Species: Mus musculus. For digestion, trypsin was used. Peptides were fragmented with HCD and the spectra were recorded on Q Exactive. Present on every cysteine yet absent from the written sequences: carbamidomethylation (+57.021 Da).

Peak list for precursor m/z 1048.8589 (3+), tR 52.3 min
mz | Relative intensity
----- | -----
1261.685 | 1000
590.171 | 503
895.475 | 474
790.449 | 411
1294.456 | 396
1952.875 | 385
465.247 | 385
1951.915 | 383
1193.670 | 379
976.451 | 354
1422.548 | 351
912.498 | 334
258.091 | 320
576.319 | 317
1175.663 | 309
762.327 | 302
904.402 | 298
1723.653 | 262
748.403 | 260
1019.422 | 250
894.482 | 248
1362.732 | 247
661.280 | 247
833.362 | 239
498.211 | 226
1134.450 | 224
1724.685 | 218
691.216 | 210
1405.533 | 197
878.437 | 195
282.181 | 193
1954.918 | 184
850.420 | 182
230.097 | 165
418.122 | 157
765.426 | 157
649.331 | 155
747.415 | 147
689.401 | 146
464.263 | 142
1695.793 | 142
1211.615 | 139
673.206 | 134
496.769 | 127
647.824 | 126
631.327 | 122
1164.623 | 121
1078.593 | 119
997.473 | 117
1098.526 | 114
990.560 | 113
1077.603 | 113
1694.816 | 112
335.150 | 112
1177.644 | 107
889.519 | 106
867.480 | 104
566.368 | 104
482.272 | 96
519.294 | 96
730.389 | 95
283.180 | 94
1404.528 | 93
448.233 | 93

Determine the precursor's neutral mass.
Subtract 1.00728 from the m/z and multiply the result by 3: 3143.555 Da.

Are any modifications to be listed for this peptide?
Nope.

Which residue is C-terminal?
Lysine, written K.

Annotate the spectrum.
519.294	y4
576.319	y5
689.401	y6
790.449	y7
889.519	y8
990.560	y9
1077.603	y10
1164.623	y11
1261.685	y12
1362.732	y13
1694.816	y16
1951.915	y18
976.451	y18^2+
482.272	b5
765.426	b8
912.498	b9
1193.670	b12
464.263	b5-18
465.247	b5-17
649.331	b7-17
747.415	b8-18
748.403	b8-17
894.482	b9-18
895.475	b9-17
448.233	b9-17^2+
496.769	b10-17^2+
1175.663	b12-18
230.097	int(PC-28)
258.091	int(PC)
282.181	int(PLA)
418.122	int(PCC)
590.171	int(PCCGD)
691.216	int(PCCGDT)
1078.593	y10 isotope
1695.793	y16 isotope

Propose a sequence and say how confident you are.
GQPKAPSVFPLAPCCGDTPSSTVTLGCLVK (prob. 0.95)

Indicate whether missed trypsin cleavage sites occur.
1; cleavage was missed after K4.

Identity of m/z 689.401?
Peak at m/z 689.401, assigned y6: the last 6 residues (LGCLVK), charge 1+.

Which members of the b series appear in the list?
b5, b8, b9 and b12.

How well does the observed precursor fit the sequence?
Using the theoretical m/z of 1048.8557, one obtains an error of +3.0 ppm.